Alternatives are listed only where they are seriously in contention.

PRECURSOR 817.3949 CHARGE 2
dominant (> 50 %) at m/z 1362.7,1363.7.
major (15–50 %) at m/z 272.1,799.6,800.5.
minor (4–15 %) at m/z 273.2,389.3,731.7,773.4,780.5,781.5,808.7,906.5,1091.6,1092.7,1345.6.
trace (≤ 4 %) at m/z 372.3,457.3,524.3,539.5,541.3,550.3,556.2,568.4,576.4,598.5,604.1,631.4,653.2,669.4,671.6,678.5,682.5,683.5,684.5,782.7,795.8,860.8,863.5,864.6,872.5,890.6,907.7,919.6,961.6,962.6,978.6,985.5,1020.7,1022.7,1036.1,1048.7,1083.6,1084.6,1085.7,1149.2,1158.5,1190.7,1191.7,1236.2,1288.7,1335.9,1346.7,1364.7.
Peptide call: DVLNNDKE(cam)VYDPR
Reliability: 30%
Observed mass: 1632.775 Da
Marked peaks: {"y2": 272.1, "y4": 550.3, "b7-H2O": 781.5, "b7": 799.6, "b8": 985.5, "b9": 1084.6, "b9 isotope": 1085.7, "y10-H2O": 1288.7, "b11-NH3": 1345.6, "b11-NH3 isotope": 1346.7, "b11": 1362.7, "b11 isotope": 1363.7}

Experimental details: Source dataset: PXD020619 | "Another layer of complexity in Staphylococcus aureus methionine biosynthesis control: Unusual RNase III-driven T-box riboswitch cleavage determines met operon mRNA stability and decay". The sample was prepared from Staphylococcus aureus subsp. aureus str. Newman. The sample: strain: Newman; material: cells; medium: chemically defined medium without methionine; treatment: methionine addition after methionine deprivation; dose: 10 mM methionine. Proteins were digested with trypsin. Low-resolution MS/MS; allow 0.5 m/z on fragment masses.